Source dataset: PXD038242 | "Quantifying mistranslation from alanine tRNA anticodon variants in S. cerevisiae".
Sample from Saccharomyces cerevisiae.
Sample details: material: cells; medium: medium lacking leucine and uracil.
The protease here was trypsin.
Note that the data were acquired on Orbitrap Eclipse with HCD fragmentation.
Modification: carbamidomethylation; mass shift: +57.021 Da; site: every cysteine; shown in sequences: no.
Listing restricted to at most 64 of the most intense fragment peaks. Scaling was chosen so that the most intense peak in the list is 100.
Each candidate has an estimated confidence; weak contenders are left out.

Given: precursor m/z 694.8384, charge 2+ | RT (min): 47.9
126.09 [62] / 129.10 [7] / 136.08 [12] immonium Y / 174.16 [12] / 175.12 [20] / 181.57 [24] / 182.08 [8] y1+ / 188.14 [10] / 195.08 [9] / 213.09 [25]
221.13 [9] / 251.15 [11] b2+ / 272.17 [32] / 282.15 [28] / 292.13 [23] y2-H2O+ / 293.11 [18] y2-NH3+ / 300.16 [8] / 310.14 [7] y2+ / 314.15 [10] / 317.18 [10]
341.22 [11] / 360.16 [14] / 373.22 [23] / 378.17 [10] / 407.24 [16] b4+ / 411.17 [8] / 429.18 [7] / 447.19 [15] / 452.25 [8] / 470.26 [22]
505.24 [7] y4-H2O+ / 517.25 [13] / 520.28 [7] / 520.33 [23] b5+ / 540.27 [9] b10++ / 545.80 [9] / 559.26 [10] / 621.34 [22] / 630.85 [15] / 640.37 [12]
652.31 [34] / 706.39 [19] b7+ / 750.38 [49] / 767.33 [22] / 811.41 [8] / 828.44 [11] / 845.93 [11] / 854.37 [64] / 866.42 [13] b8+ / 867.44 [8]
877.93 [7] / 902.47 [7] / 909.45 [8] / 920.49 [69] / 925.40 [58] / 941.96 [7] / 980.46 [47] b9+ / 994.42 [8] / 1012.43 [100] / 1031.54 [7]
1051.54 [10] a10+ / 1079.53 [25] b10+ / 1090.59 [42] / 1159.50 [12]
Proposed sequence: HLGVIGECNVQY
Reliability: confident, 99%
PTMs: only the fixed ones
Formula: C60H93N17O19S
Share of listed intensity explained: 20%
Backbone bonds with an ion: 8 of 11
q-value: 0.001
Taxon: Saccharomyces cerevisiae
Precursor neutral mass: 1387.662 Da
Cleavage: one end was not made by the enzyme
Order not shown by the fragments: H1-L2, G3-V4, G6-E7